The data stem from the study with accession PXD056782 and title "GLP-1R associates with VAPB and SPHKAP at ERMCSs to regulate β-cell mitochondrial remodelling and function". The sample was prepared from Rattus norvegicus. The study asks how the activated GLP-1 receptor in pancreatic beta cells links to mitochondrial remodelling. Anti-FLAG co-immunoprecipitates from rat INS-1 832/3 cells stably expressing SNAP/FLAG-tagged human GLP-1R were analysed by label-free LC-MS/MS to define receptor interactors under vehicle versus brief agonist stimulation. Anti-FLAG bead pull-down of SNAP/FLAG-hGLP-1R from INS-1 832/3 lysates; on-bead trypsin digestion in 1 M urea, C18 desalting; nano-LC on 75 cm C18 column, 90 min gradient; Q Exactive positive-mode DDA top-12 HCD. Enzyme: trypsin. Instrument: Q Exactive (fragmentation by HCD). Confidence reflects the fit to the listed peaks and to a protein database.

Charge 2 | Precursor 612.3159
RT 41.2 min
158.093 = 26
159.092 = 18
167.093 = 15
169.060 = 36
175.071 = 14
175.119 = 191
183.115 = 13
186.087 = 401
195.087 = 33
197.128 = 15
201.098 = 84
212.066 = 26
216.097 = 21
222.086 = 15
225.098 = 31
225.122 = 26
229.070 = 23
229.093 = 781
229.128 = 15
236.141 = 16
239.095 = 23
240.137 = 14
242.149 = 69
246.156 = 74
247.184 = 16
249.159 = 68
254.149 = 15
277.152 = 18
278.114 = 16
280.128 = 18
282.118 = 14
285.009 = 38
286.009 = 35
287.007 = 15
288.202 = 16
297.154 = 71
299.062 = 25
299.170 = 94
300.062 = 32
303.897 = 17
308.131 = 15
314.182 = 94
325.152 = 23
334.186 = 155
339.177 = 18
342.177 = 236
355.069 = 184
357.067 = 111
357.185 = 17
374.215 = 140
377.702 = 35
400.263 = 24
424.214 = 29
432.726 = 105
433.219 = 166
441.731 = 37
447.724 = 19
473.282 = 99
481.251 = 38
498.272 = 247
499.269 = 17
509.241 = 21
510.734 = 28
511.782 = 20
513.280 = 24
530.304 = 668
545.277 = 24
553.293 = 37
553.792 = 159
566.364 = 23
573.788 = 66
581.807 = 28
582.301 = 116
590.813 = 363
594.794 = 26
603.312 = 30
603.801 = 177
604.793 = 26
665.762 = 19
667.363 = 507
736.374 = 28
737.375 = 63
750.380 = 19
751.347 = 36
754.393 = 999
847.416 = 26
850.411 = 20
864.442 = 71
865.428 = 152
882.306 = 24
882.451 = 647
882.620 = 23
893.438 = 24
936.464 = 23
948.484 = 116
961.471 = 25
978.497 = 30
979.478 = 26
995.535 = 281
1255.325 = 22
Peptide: (+43.01)-GQLQSHGVQAR (85%)
Modified residues: carbamylation on the N-terminus
Share of listed intensity explained: 72%
Cleavages seen: 9 of 10
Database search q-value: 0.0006
Protein match: RNA-binding protein 10 (Rbm10, P70501)
Protein positions: 70-80
Protein's organism: Rattus norvegicus
Peak identities:
- 754.393: y7
- 229.093: b2
- 530.304: y5
- 882.451: y8
- 667.363: y6
- 995.535: y9
- 498.272: y9 2+
- 342.177: b3
- 175.119: y1
- 603.801: precursor-NH3 2+
- 433.219: y8-NH3 2+
- 553.792: y10-NH3 2+
- 334.186: y6 2+
- 865.428: y8-NH3
- 374.215: y3
- 432.726: y8-H2O 2+
- 473.282: y4
- 299.170: int. VQA
- 314.182: a3
- 201.098: a2
- 246.156: y2
- 864.442: y8-H2O
- 242.149: int. QL
- 737.375: y7-NH3
- 441.731: y8 2+
- 553.293: y10-H2O 2+
- 751.347: b7
- 377.702: y7 2+
- 195.087: int. HG
- 225.098: int. SH
- 603.312: precursor-H2O 2+
- 158.093: y1-NH3
- 212.066: b2-NH3
- 513.280: y5-NH3
- 325.152: b3-NH3
- 216.097: int. QS
- 850.411: b8
- 357.185: y3-NH3
- 167.093: int. HG-CO
- 229.128: y2-NH3
- 282.118: int. SHG